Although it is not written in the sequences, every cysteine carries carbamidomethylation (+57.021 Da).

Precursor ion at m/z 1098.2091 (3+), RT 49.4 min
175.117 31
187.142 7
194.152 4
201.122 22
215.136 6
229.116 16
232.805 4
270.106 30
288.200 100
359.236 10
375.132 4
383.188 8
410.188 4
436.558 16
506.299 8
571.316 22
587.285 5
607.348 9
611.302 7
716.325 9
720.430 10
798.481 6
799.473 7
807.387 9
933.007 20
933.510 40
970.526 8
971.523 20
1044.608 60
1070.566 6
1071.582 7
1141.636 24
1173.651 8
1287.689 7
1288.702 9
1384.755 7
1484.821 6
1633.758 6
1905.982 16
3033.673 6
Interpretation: LSQTSNVDKEEEAVTIEMNEPVQLTFALR isolated at M+1, probability 0.85
Formula: C141H231N37O51S
Theoretical neutral mass: 3290.6340 Da
Bond coverage: 11 of 28
Measured neutral mass: 3291.605 Da (M+1 peak)
Stretches of unproven order: L1-S2, Q3-A13, V14-M18, P21-Q23
Assignments: y1 (175.117), int. TI-CO (187.142), b2 (201.122), int. TI (215.136), y2 (288.200), y3 (359.236), int. EMN (375.132), y4 (506.299), y5 (607.348), b13++ (716.325), y6 (720.430), y9 (1044.608), y10 (1173.651), y11 (1287.689), y11 M+1 (1288.702)

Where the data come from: Organism(s): Homo sapiens. Digestion protease: trypsin. The data were collected using HCD fragmentation.